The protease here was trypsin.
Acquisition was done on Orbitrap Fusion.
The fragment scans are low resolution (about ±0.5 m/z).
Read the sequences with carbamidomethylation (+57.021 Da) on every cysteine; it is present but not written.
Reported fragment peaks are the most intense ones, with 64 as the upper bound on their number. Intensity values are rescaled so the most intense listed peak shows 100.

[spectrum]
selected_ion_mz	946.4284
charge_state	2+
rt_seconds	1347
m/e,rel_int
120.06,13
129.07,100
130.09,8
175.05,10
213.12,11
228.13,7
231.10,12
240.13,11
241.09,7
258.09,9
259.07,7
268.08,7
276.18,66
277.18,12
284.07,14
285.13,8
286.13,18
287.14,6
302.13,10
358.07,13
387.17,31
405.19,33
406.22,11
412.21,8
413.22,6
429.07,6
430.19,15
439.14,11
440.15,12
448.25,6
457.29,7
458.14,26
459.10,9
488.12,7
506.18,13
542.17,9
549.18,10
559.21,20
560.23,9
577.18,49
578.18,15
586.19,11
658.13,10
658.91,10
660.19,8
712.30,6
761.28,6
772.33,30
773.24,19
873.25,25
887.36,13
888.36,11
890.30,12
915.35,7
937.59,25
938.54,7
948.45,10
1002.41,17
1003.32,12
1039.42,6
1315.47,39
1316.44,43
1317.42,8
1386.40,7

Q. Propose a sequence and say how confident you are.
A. FKETAPTDDDWFYTR (0.98)

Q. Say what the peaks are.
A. 276.18 y2 or b2, 577.18 b5, 1315.47 y10, 405.19 b3, 387.17 b3-H2O, 772.33 y5, 937.59 precursor-H2O++, 559.21 b5-H2O, 1002.41 y7, 578.18 b5 isotope, 506.18 b4, 887.36 y6, 890.30 b8, 1003.32 y7 isotope, 406.22 b3 isotope, 586.19 y4, 439.14 y3, 549.18 a5, 175.05 y1, 258.09 b2-H2O or y2-H2O, 488.12 b4-H2O

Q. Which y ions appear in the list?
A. y1, y3, y4, y5, y6, y7 and y10.

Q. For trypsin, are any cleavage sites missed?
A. 1 skipped, after K2.

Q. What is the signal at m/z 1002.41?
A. The ion y7 gives the peak at m/z 1002.41; it corresponds to the last 7 residues (DDWFYTR), charge 1+.

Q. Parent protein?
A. Small ribosomal subunit protein eS19B (RpS19b, Q7KS38, Drosophila melanogaster), residues 42 to 56.